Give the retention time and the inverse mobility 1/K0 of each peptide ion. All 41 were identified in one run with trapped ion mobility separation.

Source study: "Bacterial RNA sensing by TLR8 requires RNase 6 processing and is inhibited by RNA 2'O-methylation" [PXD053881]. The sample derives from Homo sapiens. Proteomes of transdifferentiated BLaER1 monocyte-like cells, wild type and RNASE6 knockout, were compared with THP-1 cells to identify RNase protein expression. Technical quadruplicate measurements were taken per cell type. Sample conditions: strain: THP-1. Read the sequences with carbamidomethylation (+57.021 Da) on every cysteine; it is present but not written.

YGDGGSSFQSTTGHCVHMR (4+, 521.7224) RT 20.1 min; 1/K0 = 0.805
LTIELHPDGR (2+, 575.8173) RT 34.8 min; 1/K0 = 0.911
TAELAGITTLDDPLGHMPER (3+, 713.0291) RT 74.0 min; 1/K0 = 0.922
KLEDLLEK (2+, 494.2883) RT 32.7 min; 1/K0 = 0.840
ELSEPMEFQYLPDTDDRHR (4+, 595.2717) RT 62.0 min; 1/K0 = 0.826
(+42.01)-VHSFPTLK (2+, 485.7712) RT 38.6 min; 1/K0 = 0.821
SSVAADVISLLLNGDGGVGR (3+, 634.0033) RT 94.5 min; 1/K0 = 0.915
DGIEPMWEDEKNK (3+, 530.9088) RT 39.8 min; 1/K0 = 0.808
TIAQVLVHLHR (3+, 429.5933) RT 44.4 min; 1/K0 = 0.715
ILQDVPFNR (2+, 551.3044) RT 45.9 min; 1/K0 = 0.875
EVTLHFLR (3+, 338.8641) RT 45.0 min; 1/K0 = 0.720
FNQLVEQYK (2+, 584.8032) RT 32.8 min; 1/K0 = 0.884
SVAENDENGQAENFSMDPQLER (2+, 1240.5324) RT 53.1 min; 1/K0 = 1.256
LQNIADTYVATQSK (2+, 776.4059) RT 40.5 min; 1/K0 = 1.006
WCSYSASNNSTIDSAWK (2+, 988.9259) RT 54.2 min; 1/K0 = 1.126
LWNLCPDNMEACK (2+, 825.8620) RT 63.0 min; 1/K0 = 1.032
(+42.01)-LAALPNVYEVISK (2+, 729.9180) RT 85.9 min; 1/K0 = 0.989
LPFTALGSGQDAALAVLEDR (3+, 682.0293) RT 86.4 min; 1/K0 = 0.957
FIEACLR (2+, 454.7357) RT 32.9 min; 1/K0 = 0.814
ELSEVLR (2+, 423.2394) RT 27.3 min; 1/K0 = 0.762
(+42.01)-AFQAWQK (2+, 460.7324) RT 24.6 min; 1/K0 = 0.819
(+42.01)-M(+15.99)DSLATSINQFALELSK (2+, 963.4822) RT 94.1 min; 1/K0 = 1.213
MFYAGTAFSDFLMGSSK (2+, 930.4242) RT 87.8 min; 1/K0 = 1.124
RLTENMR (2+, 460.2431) RT 6.4 min; 1/K0 = 0.796
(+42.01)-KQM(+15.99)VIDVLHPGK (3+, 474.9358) RT 33.3 min; 1/K0 = 0.769
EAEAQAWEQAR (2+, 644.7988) RT 22.7 min; 1/K0 = 0.918
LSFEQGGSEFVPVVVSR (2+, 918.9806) RT 75.7 min; 1/K0 = 1.098
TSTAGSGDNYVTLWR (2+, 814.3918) RT 58.1 min; 1/K0 = 1.042
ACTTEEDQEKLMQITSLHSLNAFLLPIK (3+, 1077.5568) RT 87.0 min; 1/K0 = 1.174
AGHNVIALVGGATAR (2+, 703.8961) RT 39.0 min; 1/K0 = 0.987
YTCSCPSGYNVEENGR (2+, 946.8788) RT 24.2 min; 1/K0 = 1.065
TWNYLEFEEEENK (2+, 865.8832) RT 68.0 min; 1/K0 = 1.054
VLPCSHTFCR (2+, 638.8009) RT 18.5 min; 1/K0 = 0.948
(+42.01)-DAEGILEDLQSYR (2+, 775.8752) RT 83.8 min; 1/K0 = 1.028
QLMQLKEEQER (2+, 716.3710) RT 18.9 min; 1/K0 = 1.009
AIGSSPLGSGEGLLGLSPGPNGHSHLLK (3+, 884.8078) RT 69.2 min; 1/K0 = 1.046
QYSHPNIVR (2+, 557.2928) RT 10.8 min; 1/K0 = 0.868
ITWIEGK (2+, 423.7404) RT 34.5 min; 1/K0 = 0.767
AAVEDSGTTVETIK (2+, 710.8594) RT 25.2 min; 1/K0 = 0.968
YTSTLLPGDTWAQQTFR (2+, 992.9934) RT 75.6 min; 1/K0 = 1.166
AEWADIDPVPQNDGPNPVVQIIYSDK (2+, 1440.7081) RT 87.6 min; 1/K0 = 1.398